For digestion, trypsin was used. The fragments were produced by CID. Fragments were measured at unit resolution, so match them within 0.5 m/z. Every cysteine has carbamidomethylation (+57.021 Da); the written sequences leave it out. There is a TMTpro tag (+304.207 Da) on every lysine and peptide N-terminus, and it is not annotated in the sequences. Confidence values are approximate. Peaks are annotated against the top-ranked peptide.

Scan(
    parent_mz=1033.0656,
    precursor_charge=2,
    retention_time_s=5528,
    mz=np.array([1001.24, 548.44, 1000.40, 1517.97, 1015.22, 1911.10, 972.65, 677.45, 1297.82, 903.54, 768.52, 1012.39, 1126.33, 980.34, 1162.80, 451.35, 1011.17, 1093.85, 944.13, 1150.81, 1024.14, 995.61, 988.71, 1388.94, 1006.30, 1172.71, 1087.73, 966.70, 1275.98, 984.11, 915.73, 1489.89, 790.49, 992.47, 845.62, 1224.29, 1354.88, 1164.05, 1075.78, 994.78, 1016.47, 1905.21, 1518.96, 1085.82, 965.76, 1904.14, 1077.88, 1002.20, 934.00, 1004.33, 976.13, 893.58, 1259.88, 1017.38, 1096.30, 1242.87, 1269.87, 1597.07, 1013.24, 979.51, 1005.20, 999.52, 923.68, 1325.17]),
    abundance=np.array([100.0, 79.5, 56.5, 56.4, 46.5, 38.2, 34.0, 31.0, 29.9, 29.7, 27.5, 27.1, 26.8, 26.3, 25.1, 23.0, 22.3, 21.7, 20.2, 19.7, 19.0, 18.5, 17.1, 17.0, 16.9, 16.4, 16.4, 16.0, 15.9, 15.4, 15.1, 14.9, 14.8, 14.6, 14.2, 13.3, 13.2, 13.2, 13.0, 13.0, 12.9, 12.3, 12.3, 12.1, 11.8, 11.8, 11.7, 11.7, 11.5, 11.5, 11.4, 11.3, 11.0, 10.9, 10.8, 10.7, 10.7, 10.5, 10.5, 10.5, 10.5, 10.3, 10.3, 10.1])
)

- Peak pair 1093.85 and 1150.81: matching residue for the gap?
  For a gap of 56.96, the match is glycine (G), with residue mass 57.02.

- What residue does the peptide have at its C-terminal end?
  It is lysine (K).

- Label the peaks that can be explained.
  y1 +K 451.35, y2 +P 548.44, y4 +GY 768.52, y5 +F 915.73, y6 +G 972.65, y7 +L 1085.82, y8 +S 1172.71, y9 +S 1259.88, y10 +E 1388.94, b4 677.45, b6 +ES 893.58, b8 +SL 1093.85, b9 +G 1150.81, b10 +F 1297.82, b11 +G 1354.88, b12 +Y 1517.97, b8-H2O 1075.78, a12 1489.89, precursor-H2O²⁺ 1024.14, b12 iso1 1518.96

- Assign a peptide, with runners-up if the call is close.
  GSLDESSLGFGYPK (confident)